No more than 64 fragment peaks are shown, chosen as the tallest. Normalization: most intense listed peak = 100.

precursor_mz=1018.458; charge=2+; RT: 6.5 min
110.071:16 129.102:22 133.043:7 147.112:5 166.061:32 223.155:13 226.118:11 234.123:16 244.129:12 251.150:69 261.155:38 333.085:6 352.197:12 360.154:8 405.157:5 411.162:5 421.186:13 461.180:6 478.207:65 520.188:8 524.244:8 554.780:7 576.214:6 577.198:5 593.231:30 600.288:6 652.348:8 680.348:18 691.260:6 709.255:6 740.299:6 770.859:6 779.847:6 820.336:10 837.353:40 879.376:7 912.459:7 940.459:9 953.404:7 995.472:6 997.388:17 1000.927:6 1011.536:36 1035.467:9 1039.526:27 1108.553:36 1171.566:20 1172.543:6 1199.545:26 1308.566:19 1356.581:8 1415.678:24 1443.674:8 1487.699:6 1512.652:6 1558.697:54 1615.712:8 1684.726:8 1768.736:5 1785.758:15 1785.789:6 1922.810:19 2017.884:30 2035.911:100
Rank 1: IHTGDRPYVC[Carbamidomethyl]PFDGC[Carbamidomethyl]NK
Reliability: 0.99
Modified residues: carbamidomethylation on C10 and carbamidomethylation on C15; Chemical formula: C87H130N26O27S2; Calculated mass: 2034.9040 Da; Intensity explained: 80%; Bonds covered: 14 of 16; Measured neutral mass: 2034.901 Da
Fragment ions:
110.071  immonium H
129.102  y1-H2O
133.043  immonium C(cam)
147.112  y1
223.155  a2
244.129  y2-NH3
251.150  b2
261.155  y2
333.085  internal DGC[Carbamidomethyl]
352.197  b3
360.154  internal PFD
405.157  internal C[Carbamidomethyl]PF
411.162  internal HTGD
421.186  y3
461.180  y4-NH3
478.207  y4
524.244  b5
576.214  y5-NH3
593.231  y5
600.288  b10 2+
652.348  a6
680.348  b6
740.299  y6
770.859  b13-H2O 2+
779.847  b13 2+
820.336  y7-NH3
837.353  y7
879.376  b15-H2O 2+
912.459  a8
940.459  b8
953.404  y16-NH3 2+
997.388  y8
1011.536  a9
1039.526  b9
1171.566  a10
1199.545  b10
1356.581  y11
1415.678  a12
1443.674  b12
1512.652  y12
1558.697  b13
1615.712  b14
1684.726  y14
1768.736  y15-NH3
1785.758  y15
1922.810  y16
2035.911  precursor

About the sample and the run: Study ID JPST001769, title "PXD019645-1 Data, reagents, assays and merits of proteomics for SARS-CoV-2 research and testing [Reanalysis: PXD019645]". Cleaved with trypsin. The peptides were measured on Orbitrap Fusion Lumos.